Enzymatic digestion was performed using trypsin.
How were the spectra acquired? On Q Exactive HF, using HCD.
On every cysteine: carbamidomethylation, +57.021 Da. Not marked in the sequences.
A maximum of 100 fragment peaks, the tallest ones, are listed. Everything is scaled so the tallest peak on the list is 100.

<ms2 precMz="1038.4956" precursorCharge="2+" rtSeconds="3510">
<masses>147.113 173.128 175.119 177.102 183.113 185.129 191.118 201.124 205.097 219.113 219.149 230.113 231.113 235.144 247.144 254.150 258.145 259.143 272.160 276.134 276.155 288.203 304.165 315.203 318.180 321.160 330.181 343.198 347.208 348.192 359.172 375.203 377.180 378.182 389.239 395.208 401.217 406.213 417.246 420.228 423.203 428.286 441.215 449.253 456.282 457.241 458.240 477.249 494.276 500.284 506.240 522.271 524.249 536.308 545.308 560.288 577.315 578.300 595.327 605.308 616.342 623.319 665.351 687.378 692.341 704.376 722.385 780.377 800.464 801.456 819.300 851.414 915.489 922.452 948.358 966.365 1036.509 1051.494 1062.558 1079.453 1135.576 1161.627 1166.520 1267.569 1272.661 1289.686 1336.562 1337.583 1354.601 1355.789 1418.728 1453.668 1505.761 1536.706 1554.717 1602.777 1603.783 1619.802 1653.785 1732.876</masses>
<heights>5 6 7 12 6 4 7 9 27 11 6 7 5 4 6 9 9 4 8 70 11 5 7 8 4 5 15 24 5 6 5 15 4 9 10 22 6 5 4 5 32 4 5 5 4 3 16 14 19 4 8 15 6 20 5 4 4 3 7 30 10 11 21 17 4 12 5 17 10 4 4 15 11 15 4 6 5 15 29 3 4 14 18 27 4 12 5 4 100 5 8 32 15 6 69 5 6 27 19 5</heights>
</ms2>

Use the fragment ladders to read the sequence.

The neutral mass of the precursor (m/z 1038.4956, 2+) is 2074.977 Da.

Start at 19.018 (water plus a proton) and follow the y series from the C-terminus:
y1 147.113: +128.095 = K
y2 276.155: +129.042 = E
y3 389.239: +113.084 = L/I
y4 536.308: +147.069 = F
y5 665.351: +129.043 = E
y6 780.377: +115.026 = D
y7 851.414: +71.037 = A
y8 922.452: +71.038 = A
y9 1051.494: +129.042 = E
y10 1166.520: +115.026 = D
y11 1267.569: +101.049 = T
y12 1354.601: +87.032 = S
y13 1453.668: +99.067 = V
y14 1554.717: +101.049 = T
y15 1653.785: +99.068 = V
End of the y ladder to MH+: 422.20 = a gap (residues unknown)

b series, reading in from the N-terminus, initial value a proton (1.007):
b2 205.097: +204.090 = maybe F + G; order not shown
b3 276.134: +71.037 = A
b4 423.203: +147.069 = F
b5 522.271: +99.068 = V
b6 623.319: +101.048 = T
b7 722.385: +99.066 = V

Together the steps give (204.090 Da)AFVTVSTDEAADEFLEK, with each open stretch written as its mass. Leu and Ile weigh the same, so both are written L.

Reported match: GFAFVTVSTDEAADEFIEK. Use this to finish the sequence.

- GF: calculated 204.090, observed 204.090
Its calculated mass is 2074.974 Da, and the precursor gives 2074.977.

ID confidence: secure, 99%
What each peak is: 147.113 (y1) | 173.128 (int VT-CO) | 177.102 (a2) | 183.113 (int VT-H2O) | 191.118 (int FA-CO) | 201.124 (int VT) | 205.097 (b2) | 219.113 (int FA) | 219.149 (int FV-CO) | 247.144 (int FV) | 258.145 (y2-H2O) | 276.134 (b3) | 276.155 (y2) | 318.180 (int AFV) | 330.181 (int FVT-H2O) | 348.192 (int FVT) | 389.239 (y3) | 395.208 (a4) | 423.203 (b4) | 494.276 (a5) | 522.271 (b5) | 536.308 (y4) | 595.327 (a6) | 605.308 (b6-H2O) | 623.319 (b6) | 665.351 (y5) | 704.376 (b7-H2O) | 722.385 (b7) | 780.377 (y6) | 851.414 (y7) | 922.452 (y8) | 1051.494 (y9) | 1166.520 (y10) | 1267.569 (y11) | 1337.583 (y12-NH3) | 1354.601 (y12) | 1453.668 (y13) | 1536.706 (y14-H2O) | 1554.717 (y14) | 1653.785 (y15)